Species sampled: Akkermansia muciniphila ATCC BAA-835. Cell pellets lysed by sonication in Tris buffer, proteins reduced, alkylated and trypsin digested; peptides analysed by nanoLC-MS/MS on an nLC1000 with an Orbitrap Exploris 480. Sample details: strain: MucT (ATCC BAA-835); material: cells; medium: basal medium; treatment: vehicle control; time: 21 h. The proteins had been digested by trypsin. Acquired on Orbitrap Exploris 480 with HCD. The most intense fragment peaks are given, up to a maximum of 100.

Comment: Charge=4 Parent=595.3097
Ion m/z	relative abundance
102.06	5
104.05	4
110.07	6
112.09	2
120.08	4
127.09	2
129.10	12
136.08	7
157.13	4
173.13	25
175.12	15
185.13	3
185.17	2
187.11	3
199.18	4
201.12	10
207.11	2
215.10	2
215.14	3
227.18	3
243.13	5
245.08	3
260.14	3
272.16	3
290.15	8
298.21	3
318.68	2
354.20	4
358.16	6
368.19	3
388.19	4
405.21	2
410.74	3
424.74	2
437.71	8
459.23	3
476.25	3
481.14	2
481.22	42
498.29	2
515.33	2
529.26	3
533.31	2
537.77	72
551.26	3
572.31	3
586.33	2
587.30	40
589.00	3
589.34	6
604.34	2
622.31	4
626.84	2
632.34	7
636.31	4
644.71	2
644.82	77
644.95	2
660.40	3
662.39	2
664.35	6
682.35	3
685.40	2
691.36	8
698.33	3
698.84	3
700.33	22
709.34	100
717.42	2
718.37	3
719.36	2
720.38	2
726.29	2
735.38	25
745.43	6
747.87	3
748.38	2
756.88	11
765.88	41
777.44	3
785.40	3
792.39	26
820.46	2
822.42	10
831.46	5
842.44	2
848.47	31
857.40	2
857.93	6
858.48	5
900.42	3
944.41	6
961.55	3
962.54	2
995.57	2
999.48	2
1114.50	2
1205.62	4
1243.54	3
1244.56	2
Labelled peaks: 175.12: y1, 290.15: y2, 437.71: y8++, 481.22: y9++, 537.77: y10++, 587.30: y11++, 644.82: y12++, 709.34: y13++, 765.88: y14++, 822.42: y15++, 857.93: y16++, 260.14: b2, 551.26: b4, 664.35: b5, 735.38: b6, 368.19: b6++, 848.47: b7, 424.74: b7++, 961.55: b8, 1205.62: b10, 944.41: y9-NH3, 636.31: y12-NH3++, 700.33: y13-H2O++, 756.88: y14-H2O++, 157.13: int. LA-CO, 173.13: int. LS-CO, 185.13: int. LA, 187.11: int. DV-CO, 199.18: int. LL-CO, 201.12: int. LS, 215.10: int. DV, 215.14: int. LE-CO, 227.18: int. LL, 243.13: int. LE, 245.08: int. ED, 298.21: int. LAL, 358.16: int. LED, 405.21: int. QYL, 476.25: int. QYLA, 533.31: int. KQYL, 102.06: E immonium, 104.05: M immonium, 112.09: R-NH3 immonium, 136.08: Y immonium
What it could be:
1) MKQYLALLEDVLSNGAGREDR [99%]
Mods: none | Formula: C101H168N30O34S | Calculated mass: 2377.2060 Da | Share of listed intensity explained: 76% | Bond coverage: 13 of 20 | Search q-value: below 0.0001 | Taxon: Akkermansia muciniphila | Measured neutral mass: 2377.210 Da